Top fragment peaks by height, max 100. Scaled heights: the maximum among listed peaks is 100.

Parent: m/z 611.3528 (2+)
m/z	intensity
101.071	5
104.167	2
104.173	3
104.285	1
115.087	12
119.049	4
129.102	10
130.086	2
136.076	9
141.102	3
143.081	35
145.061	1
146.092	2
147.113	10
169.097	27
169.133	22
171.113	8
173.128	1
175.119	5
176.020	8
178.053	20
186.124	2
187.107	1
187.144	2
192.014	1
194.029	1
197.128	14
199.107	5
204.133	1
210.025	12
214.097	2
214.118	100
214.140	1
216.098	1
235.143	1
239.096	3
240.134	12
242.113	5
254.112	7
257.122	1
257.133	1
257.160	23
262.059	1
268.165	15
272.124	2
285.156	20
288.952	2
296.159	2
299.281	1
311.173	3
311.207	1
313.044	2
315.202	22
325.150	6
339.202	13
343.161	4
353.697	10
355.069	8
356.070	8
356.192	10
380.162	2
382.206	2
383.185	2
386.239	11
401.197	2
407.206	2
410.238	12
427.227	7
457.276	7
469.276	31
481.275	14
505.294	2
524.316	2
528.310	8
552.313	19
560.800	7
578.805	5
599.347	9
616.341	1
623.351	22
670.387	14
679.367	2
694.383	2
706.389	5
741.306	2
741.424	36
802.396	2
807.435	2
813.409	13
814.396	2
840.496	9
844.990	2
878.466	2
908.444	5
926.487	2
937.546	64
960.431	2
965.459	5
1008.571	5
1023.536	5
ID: AAAAPVAAAAAAPAK [99%]
Mods: none | Chemical formula: C54H92N16O16 | Precursor error: +2.7 ppm | Share of listed intensity explained: 71% | From protein: 60S acidic ribosomal protein P1 beta (rplp1B, Q54JK3) | Species: Dictyostelium discoideum | Cleavage: one end was not made by the enzyme
Peaks accounted for: 115.087: a(2) | 129.102: y(1)-H2O | 130.086: y(1)-NH3 | 141.102: int. AP-CO | 143.081: b(2) | 147.113: y(1) | 169.097: int. AP | 169.133: int. PV-CO | 171.113: int. VA | 186.124: a(3) | 197.128: int. PV | 214.118: b(3) | 240.134: int. AAP | 257.160: a(4) | 268.165: int. APV | 285.156: b(4) | 311.173: int. AAAP | 315.202: y(3) | 339.202: int. AAPV | 382.206: b(5) | 386.239: y(4) | 410.238: int. PVAAA | 457.276: y(5) | 469.276: y(11)^2 | 481.275: b(6) | 524.316: a(7) | 528.310: y(6) | 552.313: b(7) | 599.347: y(7) | 623.351: b(8) | 670.387: y(8) | 694.383: b(9) | 741.424: y(9) | 840.496: y(10) | 937.546: y(11)

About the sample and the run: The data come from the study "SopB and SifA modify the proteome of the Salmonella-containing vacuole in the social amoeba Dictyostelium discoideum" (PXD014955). Species in the dataset: Dictyostelium discoideum and Salmonella enterica subsp. enterica serovar Typhimurium str. 14028S. Conditions of this sample: fraction: gel slice 1. Protease used: trypsin. The spectra come from Q Exactive, and fragmentation was by HCD.